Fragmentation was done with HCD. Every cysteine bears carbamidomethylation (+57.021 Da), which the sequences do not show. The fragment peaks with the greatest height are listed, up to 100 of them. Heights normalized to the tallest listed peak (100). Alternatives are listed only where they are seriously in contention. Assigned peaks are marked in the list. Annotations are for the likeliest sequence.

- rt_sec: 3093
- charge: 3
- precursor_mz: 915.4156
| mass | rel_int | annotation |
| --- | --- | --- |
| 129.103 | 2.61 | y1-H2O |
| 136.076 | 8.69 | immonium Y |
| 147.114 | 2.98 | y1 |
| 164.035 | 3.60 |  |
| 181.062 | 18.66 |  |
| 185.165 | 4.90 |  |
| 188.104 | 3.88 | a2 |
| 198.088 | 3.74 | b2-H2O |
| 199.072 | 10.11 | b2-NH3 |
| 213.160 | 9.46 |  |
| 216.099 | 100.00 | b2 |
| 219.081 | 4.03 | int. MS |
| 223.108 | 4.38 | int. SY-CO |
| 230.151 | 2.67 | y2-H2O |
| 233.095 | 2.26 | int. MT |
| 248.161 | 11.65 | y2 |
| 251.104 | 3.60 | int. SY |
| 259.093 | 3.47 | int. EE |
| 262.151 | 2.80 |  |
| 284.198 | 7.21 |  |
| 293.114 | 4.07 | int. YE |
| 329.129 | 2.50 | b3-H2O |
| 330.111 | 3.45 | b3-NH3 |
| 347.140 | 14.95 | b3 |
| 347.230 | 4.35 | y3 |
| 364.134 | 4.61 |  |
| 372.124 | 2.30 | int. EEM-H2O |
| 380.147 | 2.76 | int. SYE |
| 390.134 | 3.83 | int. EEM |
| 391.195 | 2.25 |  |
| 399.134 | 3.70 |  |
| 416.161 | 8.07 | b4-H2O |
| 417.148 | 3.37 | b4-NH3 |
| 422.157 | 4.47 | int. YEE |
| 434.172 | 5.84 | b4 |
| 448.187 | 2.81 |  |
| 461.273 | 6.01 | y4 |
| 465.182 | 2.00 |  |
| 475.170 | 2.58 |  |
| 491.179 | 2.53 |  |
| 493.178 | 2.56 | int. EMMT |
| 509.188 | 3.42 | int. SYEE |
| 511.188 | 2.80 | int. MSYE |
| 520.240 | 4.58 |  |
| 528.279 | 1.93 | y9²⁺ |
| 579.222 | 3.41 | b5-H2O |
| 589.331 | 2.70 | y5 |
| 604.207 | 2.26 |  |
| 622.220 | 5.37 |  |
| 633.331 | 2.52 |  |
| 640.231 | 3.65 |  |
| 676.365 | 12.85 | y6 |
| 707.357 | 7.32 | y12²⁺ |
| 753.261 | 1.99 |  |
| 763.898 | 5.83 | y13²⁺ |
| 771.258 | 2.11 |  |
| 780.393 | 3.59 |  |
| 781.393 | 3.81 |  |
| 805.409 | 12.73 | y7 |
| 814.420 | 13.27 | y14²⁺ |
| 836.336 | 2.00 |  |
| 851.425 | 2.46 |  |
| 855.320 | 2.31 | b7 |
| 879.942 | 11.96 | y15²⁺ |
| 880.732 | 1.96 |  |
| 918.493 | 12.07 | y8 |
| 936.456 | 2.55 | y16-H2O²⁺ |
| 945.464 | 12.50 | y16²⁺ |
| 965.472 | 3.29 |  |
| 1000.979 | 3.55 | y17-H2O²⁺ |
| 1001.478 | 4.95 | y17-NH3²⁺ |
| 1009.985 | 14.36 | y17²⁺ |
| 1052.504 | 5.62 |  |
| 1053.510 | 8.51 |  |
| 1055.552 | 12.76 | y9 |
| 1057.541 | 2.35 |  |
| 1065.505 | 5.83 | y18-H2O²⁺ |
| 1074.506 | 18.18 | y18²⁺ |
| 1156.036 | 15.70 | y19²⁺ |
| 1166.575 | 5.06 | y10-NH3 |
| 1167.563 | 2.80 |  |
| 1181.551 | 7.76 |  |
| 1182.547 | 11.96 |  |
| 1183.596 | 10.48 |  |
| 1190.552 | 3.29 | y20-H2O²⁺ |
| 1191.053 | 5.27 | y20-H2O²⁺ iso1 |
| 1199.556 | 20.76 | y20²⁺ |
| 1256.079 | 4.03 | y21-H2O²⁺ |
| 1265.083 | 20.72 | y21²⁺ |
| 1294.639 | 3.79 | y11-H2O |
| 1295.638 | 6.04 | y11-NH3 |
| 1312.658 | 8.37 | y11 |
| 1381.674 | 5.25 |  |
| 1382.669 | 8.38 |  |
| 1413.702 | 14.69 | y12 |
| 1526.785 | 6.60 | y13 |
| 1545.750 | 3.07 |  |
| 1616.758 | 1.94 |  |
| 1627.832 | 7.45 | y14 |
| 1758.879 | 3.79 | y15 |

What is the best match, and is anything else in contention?
- SQMSYEEMMTLTEQHLESQNVTK - high
Probable co-eluting peptide: VLAYSIESNAFIEESR, 2+, precursor 914.46. Ions: 213.160 b2 | 262.151 y2 | 284.198 b3 | 391.195 y3 | 520.240 y4 | 780.393 y6 | 851.425 y7 | 965.472 y8 | 1052.504 y9 | 1181.551 y10 | 1381.674 y12